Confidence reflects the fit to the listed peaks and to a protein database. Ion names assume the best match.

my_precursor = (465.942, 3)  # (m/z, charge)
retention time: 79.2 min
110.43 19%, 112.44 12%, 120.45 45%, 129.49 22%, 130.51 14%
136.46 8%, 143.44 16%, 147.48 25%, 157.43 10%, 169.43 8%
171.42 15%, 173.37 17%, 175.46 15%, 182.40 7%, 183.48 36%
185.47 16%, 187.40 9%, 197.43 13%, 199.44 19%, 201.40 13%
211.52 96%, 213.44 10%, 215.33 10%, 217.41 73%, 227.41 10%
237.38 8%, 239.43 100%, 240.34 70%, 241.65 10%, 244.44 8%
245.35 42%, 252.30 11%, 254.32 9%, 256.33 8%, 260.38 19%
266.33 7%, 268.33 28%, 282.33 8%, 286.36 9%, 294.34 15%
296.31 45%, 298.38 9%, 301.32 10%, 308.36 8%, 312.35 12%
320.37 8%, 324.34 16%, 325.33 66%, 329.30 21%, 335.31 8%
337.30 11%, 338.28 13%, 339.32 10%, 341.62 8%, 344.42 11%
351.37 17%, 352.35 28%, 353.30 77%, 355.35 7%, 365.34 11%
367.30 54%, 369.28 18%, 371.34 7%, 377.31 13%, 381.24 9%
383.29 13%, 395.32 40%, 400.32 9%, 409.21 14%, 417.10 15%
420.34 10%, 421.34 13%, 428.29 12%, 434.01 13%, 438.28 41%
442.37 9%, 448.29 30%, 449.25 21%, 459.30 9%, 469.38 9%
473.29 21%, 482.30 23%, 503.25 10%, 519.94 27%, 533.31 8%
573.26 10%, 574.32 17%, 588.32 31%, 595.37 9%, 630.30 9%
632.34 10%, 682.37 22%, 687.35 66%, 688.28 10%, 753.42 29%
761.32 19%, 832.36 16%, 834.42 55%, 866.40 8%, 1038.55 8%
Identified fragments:
| m/z | ion |
|---|---|
| 369.28 | y2 |
| 482.30 | y3 |
| 595.37 | y4 |
| 682.37 | y5 |
| 753.42 | y6 |
| 377.31 | y6++ |
| 866.40 | y7 |
| 434.01 | y7++ |
| 469.38 | y8++ |
| 1038.55 | y9 |
| 519.94 | y9++ |
| 245.35 | b2 |
| 459.30 | b4 |
Peptide: FPITAIASILH[+57.0215]R 90%
Molecular formula: C65H106N18O16
Theoretical neutral mass: 1394.8034 Da
Bond coverage: 9 of 11
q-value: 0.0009

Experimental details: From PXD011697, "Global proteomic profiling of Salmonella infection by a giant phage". The specimen is from Salmonella phage SPN3US. Recorded for this sample: material: cells; medium: M9CA medium with glucose. The digestion used trypsin. Data acquired on Orbitrap Fusion Lumos. The fragment scans are low resolution (about ±0.5 m/z).